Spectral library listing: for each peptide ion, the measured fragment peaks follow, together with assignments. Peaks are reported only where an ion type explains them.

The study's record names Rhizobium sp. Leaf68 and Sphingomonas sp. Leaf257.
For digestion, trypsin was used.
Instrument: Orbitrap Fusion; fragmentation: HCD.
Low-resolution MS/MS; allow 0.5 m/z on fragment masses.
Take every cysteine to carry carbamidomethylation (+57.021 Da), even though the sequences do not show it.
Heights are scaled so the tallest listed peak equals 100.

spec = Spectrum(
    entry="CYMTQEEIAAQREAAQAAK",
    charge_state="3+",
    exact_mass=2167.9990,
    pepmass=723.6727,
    mass=[129.17, 133.06, 136.08, 145.06, 147.05, 218.17, 289.18, 296.11, 324.12, 455.17, 456.28, 488.27, 522.41, 556.19, 557.87, 614.46, 679.07, 688.49, 717.77, 743.56, 807.32, 849.08, 858.09, 923.67, 1005.15],
    y=[19, 10, 7, 6, 10, 7, 11, 97, 49, 23, 8, 10, 9, 11, 21, 18, 18, 10, 27, 47, 22, 10, 99, 100, 13],
    assignment=["y1-H2O", "a1", "imm. Y", "y3²⁺", "y1", "y2", "y3", "a2", "b2", "b3", "b3 13C", "y5", "y10²⁺", "b4", "y11²⁺", "y12²⁺", "y13²⁺", "y7", "parent-H2O³⁺", "y14²⁺", "y15²⁺", "y16-H2O²⁺", "y16²⁺", "y17²⁺", "y18²⁺"]
)
Estimated confidence: 99%

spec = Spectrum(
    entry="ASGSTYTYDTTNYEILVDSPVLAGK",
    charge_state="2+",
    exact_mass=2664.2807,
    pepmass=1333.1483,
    mass=[136.07, 147.10, 198.17, 204.20, 275.17, 386.15, 388.16, 404.10, 469.27, 487.30, 539.21, 549.24, 550.19, 567.24, 584.36, 585.43, 650.35, 668.26, 671.39, 672.47, 786.53, 787.56, 813.37, 831.26, 885.51, 886.54, 928.39, 998.62, 999.58, 1111.70],
    y=[10, 12, 11, 29, 73, 12, 62, 11, 22, 14, 25, 31, 13, 18, 100, 25, 36, 14, 91, 32, 87, 39, 15, 11, 78, 43, 16, 68, 44, 16],
    assignment=["imm. Y", "y1", "b3-H2O", "y2", "y3", "b5-H2O", "y4", "b5", "y5-H2O", "y5", "a6", "b6-H2O", "b6-H2O 13C", "b6", "y6", "y6 13C", "b7-H2O", "b7", "y7", "y7 13C", "y8", "y8 13C", "b8-H2O", "b8", "y9", "y9 13C", "b9-H2O", "y10", "y10 13C", "y11"]
)
Estimated confidence: 99%

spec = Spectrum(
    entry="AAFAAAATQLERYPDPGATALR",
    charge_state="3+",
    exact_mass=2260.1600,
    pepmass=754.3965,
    mass=[115.06, 120.09, 143.01, 175.08, 290.16, 361.11, 404.29, 432.29, 503.29, 504.19, 530.80, 609.15, 685.45, 686.43, 730.17, 844.79, 880.29, 897.50, 915.85, 916.51, 951.27, 986.88, 1060.65],
    y=[7, 43, 5, 7, 27, 19, 12, 13, 12, 5, 8, 18, 100, 43, 11, 35, 28, 10, 44, 13, 42, 15, 12],
    assignment=["a2", "imm. F", "b2", "y1", "b3", "b4", "a5", "b5", "b6", "b6 13C", "y10²⁺", "y11²⁺", "y7", "y7 13C", "y13²⁺", "y15²⁺", "y16²⁺", "y9", "y17²⁺", "b10", "y18²⁺", "y19²⁺", "y10"]
)
Estimated confidence: 99%

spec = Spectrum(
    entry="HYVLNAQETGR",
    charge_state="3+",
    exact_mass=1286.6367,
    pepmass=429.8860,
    mass=[158.07, 175.13, 215.08, 232.15, 257.17, 273.07, 301.14, 314.39, 316.22, 333.15, 382.20, 383.16, 400.22, 401.19, 404.77, 444.24, 462.22, 463.26, 513.28, 514.14, 572.32, 590.35, 627.36, 628.30, 661.37, 698.39],
    y=[23, 30, 18, 30, 8, 25, 74, 12, 10, 81, 69, 16, 92, 14, 7, 24, 100, 15, 51, 9, 7, 35, 55, 13, 16, 19],
    assignment=["y1-NH3", "y1", "y2-NH3", "y2", "b4²⁺", "a2", "b2", "b5²⁺", "y3-NH3", "y3", "b3-H2O", "b3-H2O 13C", "b3", "b3 13C", "b7-H2O²⁺", "y4-H2O", "y4", "y4 13C", "b4", "b4 13C", "y5-H2O", "y5", "b5", "b5 13C", "y6", "b6"]
)
Estimated confidence: 99%

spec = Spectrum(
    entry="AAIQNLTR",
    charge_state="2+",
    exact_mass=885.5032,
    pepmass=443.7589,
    mass=[115.12, 143.06, 157.11, 175.09, 228.25, 256.08, 259.16, 276.20, 307.26, 316.14, 356.25, 372.65, 389.26, 486.28, 503.34, 504.29, 613.34, 614.33, 615.34, 631.40, 632.39, 744.45, 745.46, 815.63],
    y=[24, 19, 14, 16, 2, 5, 6, 16, 15, 4, 5, 6, 12, 7, 82, 6, 12, 32, 3, 100, 11, 30, 4, 3],
    assignment=["a2", "b2", "y1-H2O", "y1", "a3", "b3", "y2-NH3", "y2", "y5-H2O²⁺", "y5²⁺", "a4", "y6²⁺", "y3", "y4-NH3", "y4", "y4 13C", "y5-H2O", "y5-NH3", "y5-NH3 13C", "y5", "y5 13C", "y6", "y6 13C", "y7"]
)
Estimated confidence: 99%